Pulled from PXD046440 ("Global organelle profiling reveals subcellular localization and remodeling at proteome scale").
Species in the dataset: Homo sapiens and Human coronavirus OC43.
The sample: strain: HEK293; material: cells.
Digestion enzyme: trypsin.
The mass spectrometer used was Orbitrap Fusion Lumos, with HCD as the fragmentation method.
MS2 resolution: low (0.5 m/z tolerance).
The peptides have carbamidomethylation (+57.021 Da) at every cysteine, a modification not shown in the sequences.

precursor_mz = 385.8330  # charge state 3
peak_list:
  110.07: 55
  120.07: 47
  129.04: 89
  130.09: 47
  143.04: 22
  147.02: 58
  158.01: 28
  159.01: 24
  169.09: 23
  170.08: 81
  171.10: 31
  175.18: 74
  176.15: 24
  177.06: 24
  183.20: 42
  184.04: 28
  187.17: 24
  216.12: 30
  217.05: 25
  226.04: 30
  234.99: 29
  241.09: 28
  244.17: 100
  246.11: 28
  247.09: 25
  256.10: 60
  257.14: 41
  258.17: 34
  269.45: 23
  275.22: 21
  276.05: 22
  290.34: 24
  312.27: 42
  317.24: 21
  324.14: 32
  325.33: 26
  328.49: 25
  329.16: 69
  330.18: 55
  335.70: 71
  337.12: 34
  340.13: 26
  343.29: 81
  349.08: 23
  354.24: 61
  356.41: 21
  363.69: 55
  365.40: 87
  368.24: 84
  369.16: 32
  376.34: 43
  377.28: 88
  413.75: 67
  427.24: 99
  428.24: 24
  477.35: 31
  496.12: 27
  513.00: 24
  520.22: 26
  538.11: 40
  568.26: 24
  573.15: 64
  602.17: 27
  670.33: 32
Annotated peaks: 110.07 -> imm H, 175.18 -> y1, 241.09 -> b2-H2O, 246.11 -> y2, 317.24 -> y3, 340.13 -> b6++, 365.40 -> y6++, 413.75 -> y7++, 427.24 -> b4, 428.24 -> b4 isotope, 477.35 -> y4
Peptide candidates: {"EEAPHDCAAR": "98%"}
PTMs: only the fixed ones | Formula: C45H70N16O18S | Theoretical neutral mass: 1154.4775 Da | Explained intensity: 20% | Bonds covered: 6 of 9 | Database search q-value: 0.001 | From protein: m7GpppN-mRNA hydrolase (DCP2, Q8IU60) | Protein's organism: Homo sapiens | Observed mass: 1154.477 Da | Order not fixed by the main ion series: E1-A3, H5-D6